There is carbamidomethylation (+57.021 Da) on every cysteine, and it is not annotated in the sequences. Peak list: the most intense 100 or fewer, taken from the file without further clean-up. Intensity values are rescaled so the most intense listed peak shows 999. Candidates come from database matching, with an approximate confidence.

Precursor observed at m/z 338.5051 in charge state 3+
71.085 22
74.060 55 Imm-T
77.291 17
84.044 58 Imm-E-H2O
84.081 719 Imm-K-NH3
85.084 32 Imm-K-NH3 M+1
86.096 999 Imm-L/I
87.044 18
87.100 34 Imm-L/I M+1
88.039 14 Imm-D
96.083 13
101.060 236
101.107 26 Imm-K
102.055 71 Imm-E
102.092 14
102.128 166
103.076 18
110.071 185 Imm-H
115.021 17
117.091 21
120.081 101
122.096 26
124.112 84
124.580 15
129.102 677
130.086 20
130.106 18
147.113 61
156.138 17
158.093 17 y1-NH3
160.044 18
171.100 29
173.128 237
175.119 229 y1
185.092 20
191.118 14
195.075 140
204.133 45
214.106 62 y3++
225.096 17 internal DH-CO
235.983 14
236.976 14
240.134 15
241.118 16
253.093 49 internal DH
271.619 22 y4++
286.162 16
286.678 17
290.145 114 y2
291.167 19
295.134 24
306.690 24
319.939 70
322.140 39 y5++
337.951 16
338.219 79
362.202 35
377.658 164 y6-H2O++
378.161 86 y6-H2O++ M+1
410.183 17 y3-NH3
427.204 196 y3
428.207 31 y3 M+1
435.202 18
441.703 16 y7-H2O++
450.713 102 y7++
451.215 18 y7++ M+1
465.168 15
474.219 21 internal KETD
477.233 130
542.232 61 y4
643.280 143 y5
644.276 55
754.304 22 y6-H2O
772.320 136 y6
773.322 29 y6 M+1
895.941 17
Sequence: IKETDHDR - 99%
Chemical formula: C41H68N14O16
Monoisotopic mass: 1012.4938 Da
Bond coverage: 7 of 7
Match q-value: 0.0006
Order not fixed by the main ion series: none

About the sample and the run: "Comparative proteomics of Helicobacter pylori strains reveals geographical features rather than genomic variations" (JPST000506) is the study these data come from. Sample details: organism: Helicobacter pylori. Protease: trypsin.